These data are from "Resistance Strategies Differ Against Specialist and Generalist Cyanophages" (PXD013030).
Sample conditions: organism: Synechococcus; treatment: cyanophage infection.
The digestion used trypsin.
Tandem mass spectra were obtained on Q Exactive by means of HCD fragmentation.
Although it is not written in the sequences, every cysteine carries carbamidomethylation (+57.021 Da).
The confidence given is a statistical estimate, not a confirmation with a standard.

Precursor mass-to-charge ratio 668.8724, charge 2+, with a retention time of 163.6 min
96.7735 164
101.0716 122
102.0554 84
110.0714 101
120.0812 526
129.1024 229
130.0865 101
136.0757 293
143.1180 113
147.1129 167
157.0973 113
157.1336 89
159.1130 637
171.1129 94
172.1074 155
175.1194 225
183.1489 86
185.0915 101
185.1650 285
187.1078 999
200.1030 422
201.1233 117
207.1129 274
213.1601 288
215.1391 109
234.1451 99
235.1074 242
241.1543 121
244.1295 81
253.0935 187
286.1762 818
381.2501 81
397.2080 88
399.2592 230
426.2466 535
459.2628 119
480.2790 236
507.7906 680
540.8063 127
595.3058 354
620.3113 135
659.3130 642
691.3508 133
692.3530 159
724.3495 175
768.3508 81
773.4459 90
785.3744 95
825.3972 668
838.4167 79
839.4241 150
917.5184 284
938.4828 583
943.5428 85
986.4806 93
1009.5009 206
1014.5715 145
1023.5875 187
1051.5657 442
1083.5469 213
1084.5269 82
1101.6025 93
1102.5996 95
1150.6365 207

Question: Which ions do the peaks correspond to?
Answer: 147.1129 -> y1; 480.2790 -> y4; 595.3058 -> y5; 724.3495 -> y6; 825.3972 -> y7; 938.4828 -> y8; 1051.5657 -> y9; 1150.6365 -> y10; 187.1078 -> b2; 286.1762 -> b3; 399.2592 -> b4; 129.1024 -> y1-H2O; 130.0865 -> y1-NH3; 381.2501 -> b4-H2O; 159.1130 -> a2; 102.0554 -> immonium E; 136.0757 -> immonium Y

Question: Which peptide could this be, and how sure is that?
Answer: SVVLLTEN[+0.9840]GYLK 99%